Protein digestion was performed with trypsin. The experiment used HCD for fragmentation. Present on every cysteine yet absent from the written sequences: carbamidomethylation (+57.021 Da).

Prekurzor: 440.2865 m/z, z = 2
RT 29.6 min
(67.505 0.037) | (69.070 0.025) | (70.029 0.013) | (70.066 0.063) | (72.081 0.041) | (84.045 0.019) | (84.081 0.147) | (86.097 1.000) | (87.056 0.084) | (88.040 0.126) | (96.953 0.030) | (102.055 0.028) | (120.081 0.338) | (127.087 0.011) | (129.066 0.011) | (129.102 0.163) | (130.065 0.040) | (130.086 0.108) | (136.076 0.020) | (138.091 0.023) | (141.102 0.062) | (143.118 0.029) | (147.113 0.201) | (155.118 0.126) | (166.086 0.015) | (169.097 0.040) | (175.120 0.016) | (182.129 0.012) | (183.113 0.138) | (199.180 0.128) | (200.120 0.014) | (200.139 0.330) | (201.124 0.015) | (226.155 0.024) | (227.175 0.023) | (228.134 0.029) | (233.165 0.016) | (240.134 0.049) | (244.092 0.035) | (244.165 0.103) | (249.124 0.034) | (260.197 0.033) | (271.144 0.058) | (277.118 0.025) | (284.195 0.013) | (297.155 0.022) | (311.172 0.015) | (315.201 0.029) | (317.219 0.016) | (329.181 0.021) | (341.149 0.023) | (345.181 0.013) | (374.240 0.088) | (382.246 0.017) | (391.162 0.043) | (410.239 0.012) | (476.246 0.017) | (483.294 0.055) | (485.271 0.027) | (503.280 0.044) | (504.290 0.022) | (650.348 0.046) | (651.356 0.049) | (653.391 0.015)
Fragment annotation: 147.113 y1+ +K, 244.165 y2+ +P, 315.201 y3+ +A, 483.294 y5+ +PA, 653.391 y7+ +GI, 227.175 b2+ +II, 284.195 b3+ +G, 129.102 y1-H2O+, 130.086 y1-NH3+, 226.155 y2-H2O+, 199.180 a2+, 240.134 PAA internal, 70.066 imm P, 84.081 imm K-NH3, 86.097 imm L/I
Top hit: IIGIPAAPK (very high)
Modified residues: none; Chemical formula: C42H74N10O10; Error: -0.6 ppm; Bond coverage: 6 of 8; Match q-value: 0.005; Precursor neutral mass: 878.558 Da